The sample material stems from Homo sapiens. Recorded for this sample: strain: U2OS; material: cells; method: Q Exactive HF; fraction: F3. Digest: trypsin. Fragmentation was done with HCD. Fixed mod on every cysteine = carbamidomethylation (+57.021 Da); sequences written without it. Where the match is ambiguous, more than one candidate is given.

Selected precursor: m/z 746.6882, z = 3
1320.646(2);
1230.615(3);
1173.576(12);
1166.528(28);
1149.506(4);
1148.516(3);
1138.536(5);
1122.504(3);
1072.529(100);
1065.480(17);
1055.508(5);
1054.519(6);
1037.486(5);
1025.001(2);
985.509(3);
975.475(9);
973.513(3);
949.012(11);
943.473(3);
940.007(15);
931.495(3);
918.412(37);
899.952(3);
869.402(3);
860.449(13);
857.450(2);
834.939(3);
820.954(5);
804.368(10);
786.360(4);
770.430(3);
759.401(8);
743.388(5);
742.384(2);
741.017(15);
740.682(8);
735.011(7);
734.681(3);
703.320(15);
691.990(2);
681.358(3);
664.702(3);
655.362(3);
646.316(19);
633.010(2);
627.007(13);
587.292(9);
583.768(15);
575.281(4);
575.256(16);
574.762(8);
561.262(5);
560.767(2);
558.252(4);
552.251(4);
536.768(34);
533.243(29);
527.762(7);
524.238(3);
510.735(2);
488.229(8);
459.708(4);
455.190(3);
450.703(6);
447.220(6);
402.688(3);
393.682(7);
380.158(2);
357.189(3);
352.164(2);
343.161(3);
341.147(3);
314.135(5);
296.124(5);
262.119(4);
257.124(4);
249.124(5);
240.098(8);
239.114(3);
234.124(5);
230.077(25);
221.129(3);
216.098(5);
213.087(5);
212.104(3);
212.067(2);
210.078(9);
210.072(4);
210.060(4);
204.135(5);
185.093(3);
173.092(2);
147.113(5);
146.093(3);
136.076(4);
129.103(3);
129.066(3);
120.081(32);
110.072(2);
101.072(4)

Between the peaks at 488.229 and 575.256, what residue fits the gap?
The difference is 87.027, which corresponds to serine (S), residue mass 87.032.

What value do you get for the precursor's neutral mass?
Mass (neutral) 2237.043 Da, computed as (m/z − 1.00728) × 3.

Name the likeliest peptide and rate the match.
  RAEMSQTNFTPDTLAQNEGK [0.99]

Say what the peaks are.
147.113 y(1), 204.135 y(2), 447.220 y(4), 575.281 y(5), 646.316 y(6), 759.401 y(7), 860.449 y(8), 975.475 y(9), 1072.529 y(10), 536.768 y(10)++, 1173.576 y(11), 587.292 y(11)++, 1320.646 y(12), 357.189 b(3), 488.229 b(4), 575.256 b(5), 703.320 b(6), 352.164 b(6)++, 804.368 b(7), 402.688 b(7)++, 918.412 b(8), 459.708 b(8)++, 1065.480 b(9), 533.243 b(9)++, 1166.528 b(10), 583.768 b(10)++, 129.103 y(1)-H2O, 558.252 y(5)-NH3, 1054.519 y(10)-H2O, 1055.508 y(10)-NH3, 527.762 y(10)-H2O++, 343.161 b(6)-H2O++, 786.360 b(7)-H2O, 393.682 b(7)-H2O++, 450.703 b(8)-H2O++, 524.238 b(9)-H2O++, 1148.516 b(10)-H2O, 1149.506 b(10)-NH3, 574.762 b(10)-H2O++, 1037.486 a(9), 1138.536 a(10), 740.682 p-H2O+++, 741.017 p-NH3+++, 185.093 int PD-CO, 213.087 int PD, 216.098 int SQ, 221.129 int FT-CO, 234.124 int NF-CO, 249.124 int FT, 262.119 int NF, 296.124 int TPD-H2O, 314.135 int TPD, 101.072 Imm-Q, 120.081 Imm-F

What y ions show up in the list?
y1, y2, y4, y5, y6, y7, y8, y9, y10, y11 and y12.